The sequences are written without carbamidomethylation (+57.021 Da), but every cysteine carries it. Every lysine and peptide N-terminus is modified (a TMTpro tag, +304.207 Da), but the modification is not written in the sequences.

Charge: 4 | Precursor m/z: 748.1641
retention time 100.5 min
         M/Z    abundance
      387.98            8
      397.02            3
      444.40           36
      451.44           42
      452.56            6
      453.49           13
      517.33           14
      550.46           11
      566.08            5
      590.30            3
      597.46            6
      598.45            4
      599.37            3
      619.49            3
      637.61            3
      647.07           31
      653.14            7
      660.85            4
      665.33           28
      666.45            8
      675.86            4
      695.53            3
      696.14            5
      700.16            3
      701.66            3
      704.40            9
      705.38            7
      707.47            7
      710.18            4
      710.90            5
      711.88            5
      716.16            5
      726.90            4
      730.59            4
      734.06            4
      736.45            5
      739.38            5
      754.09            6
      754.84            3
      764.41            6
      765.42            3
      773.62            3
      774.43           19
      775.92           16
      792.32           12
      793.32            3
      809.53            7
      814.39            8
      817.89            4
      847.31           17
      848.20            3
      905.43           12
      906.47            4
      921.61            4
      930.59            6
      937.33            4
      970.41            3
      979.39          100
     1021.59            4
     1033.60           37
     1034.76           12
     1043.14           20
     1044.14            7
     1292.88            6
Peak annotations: 451.44 y1 +K | 550.46 y2 +V | 665.33 y3 +D | 764.41 y4 +V | 930.59 y15++ | 979.39 y16++ +P | 1043.14 y17++ +Q | 792.32 b5 | 905.43 b6 +I | 453.49 b6++ | 1033.60 b7 +Q | 517.33 b7++ | 774.43 b5-H2O | 452.56 y1 M+1 | 666.45 y3 M+1 | 765.42 y4 M+1 | 793.32 b5 M+1 | 906.47 b6 M+1 | 1034.76 b7 M+1
Candidates, best first:
1. ATDLSIQPPSADLEVQAGQVDVK: 0.90
Chemical formula: C118[13C]14H219N29[15N]4O44 | Mass error: +0.3 ppm | Matched intensity: 55% | Bond coverage: 8 of 22 | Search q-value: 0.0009 | From protein: Protein AHNAK2 (AHNAK2, Q8IVF2) | Species: Homo sapiens

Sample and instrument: This sample is of Homo sapiens origin. Experimental condition: material: cultured cells; health: pancreatic ductal adenocarcinoma (KRAS mutant); extract: total peptides (global proteome); multiplexed conditions: SCH772984 1 uM vs vehicle (DMSO), 1 h and 24 h; fraction: 16. Protease used: trypsin. Mass spectrometer: Orbitrap Fusion Lumos. Fragmentation method: CID. Fragment m/z values are accurate only to about 0.5.